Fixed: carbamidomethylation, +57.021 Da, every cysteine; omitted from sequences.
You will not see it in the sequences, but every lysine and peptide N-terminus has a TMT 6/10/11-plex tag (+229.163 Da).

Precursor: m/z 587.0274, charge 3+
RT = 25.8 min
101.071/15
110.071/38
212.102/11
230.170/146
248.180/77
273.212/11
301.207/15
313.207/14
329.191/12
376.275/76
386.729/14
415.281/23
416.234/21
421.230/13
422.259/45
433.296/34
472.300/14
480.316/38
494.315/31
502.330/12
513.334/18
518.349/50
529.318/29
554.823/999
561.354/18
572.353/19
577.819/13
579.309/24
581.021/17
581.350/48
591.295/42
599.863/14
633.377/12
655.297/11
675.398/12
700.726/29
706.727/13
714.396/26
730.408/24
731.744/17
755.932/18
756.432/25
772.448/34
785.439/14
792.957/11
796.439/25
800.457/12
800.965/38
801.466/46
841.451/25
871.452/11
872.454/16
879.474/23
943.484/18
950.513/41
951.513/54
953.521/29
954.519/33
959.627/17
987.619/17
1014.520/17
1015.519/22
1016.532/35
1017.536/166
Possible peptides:
1) KLEGTPNQGK, fairly high, 90%
Modified residues: only the fixed ones; Theoretical neutral mass: 1758.0608 Da; Intensity explained: 19%; Protein match: Ribosome receptor lysine/proline rich domain-containing protein (RRBP1, A0ABI7VW53)
Ion assignments:
- 101.071: imm(Q)
- 230.170: intact tag
- 376.275: y1
- 386.729: y5(2+)
- 415.281: b3(2+)
- 433.296: y2
- 494.315: b5(2+)
- 561.354: y3
- 577.819: y9-H2O(2+)
- 581.021: p-H2O(3+)
- 581.350: p-NH3(3+)
- 599.863: b7(2+)
- 675.398: y4
- 772.448: y5
- 959.627: a5
- 987.619: b5

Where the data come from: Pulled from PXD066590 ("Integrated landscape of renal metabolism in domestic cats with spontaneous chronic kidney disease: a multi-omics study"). The sample originates from Felis catus. The sample: material: kidney cortex. The proteins underwent trypsin digestion. Mass spectrometer: Orbitrap Fusion Lumos.